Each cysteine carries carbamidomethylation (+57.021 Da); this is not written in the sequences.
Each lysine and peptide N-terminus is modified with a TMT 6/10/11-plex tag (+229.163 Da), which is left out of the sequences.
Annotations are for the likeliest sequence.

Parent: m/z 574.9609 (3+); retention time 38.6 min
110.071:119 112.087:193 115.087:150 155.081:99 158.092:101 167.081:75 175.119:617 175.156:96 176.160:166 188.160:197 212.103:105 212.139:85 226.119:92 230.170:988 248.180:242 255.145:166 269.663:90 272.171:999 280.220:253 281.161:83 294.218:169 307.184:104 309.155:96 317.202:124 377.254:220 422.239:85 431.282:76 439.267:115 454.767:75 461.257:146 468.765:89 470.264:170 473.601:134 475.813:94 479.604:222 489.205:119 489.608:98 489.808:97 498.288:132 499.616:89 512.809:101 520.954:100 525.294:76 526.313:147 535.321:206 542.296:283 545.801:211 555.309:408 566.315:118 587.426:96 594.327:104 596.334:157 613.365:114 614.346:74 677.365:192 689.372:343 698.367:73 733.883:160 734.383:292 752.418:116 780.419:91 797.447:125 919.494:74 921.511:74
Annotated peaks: y_1 at 175.12; y_2 at 272.17; b_4 at 498.29; b_5 at 555.31; b_7 at 780.42; b_8²⁺ at 468.77; b_10²⁺ at 545.80; b_11²⁺ at 594.33; y_1-NH3 at 158.09; y_2-NH3 at 255.15; y_7-H3PO4 at 689.37; b_8-NH3 at 919.49; b_13-H3PO4²⁺ at 677.37; precursor-H3PO4³⁺ at 542.30; int(GGP) at 212.10; immonium R-NH3 at 112.09; whole tag at 230.17
Matches:
#1 PGGGGPQRPGPPS[Phospho]PR 99%
Modifications: phosphorylation on S13
Molecular formula: C68[13C]4H117N23[15N]O23P
Calculated monoisotopic mass: 1721.8566 Da
Error: +2.5 ppm
Matched intensity: 46%
Bond coverage: 8 of 14
Protein: Transcription initiation factor TFIID subunit 4 (TAF4, O00268)
Protein's organism: Homo sapiens
Observed mass: 1721.861 Da
Stretches of unproven order: P1-G4, P6-Q7, P9-G10, P12-S13

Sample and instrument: The sample derives from Homo sapiens. Sample conditions: strain: KKU-213; material: biliary tract cancer cells; extract: IMAC phosphopeptide enrichment. Proteolysis: trypsin. Tandem mass spectra were obtained on Q Exactive.